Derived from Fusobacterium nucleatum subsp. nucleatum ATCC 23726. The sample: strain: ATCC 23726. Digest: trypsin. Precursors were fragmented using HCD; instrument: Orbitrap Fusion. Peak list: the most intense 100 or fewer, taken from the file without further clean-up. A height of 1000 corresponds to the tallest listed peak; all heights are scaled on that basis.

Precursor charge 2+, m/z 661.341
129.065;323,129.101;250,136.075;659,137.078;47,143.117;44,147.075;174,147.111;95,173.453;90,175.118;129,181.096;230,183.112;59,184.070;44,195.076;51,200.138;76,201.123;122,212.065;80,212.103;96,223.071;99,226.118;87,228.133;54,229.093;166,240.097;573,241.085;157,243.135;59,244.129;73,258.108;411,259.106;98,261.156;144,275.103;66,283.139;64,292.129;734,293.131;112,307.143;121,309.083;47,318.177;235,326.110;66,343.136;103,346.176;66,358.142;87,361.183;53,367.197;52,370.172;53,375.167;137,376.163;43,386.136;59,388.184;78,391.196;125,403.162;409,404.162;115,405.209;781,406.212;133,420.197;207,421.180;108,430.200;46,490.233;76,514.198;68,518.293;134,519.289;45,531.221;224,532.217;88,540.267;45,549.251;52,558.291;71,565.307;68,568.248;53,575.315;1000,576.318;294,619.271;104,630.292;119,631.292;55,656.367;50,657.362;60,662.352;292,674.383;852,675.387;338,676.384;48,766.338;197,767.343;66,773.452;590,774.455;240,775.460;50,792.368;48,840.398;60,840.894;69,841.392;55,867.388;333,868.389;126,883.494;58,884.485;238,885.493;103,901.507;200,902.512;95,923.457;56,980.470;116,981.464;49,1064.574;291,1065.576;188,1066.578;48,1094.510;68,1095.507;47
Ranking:
1. EQYQVVGISGNK (confidence 99%)
Calculated monoisotopic mass: 1320.6674 Da
Matched intensity: 68%
Bond coverage: 10 of 11
Source protein: 1-deoxy-D-xylulose 5-phosphate reductoisomerase (dxr, Q8R622)
Protein positions: 26-37
Order not fixed by the main ion series: E1-Q2
Matched peaks: 129.101 y_1-H2O | 136.075 imm. Y | 137.078 imm. Y iso1 | 147.111 y_1 | 183.112 internal-IS-H2O | 200.138 internal-QV-CO | 201.123 internal-IS | 228.133 internal-QV | 240.097 b_2-H2O | 241.085 b_2-NH3 | 244.129 y_2-NH3 | 258.108 b_2 | 259.106 internal-SGN | 261.156 y_2 | 292.129 internal-QY | 293.131 internal-QY iso1 | 318.177 y_3 | 388.184 y_4-NH3 | 391.196 internal-YQV | 403.162 b_3-H2O | 404.162 b_3-H2O iso1 | 405.209 y_4 | 406.212 y_4 iso1 | 518.293 y_5 | 531.221 b_4-H2O | 558.291 y_6-NH3 | 575.315 y_6 | 576.318 y_6 iso1 | 630.292 b_5-H2O | 631.292 b_5-H2O iso1 | 656.367 y_7-H2O | 657.362 y_7-NH3 | 674.383 y_7 | 675.387 y_7 iso1 | 676.384 y_7 iso2 | 773.452 y_8 | 774.455 y_8 iso1 | 775.460 y_8 iso2 | 883.494 y_9-H2O | 884.485 y_9-NH3 | 885.493 y_9-NH3 iso1 | 901.507 y_9 | 902.512 y_9 iso1 | 1064.574 y_10 | 1065.576 y_10 iso1 | 1066.578 y_10 iso2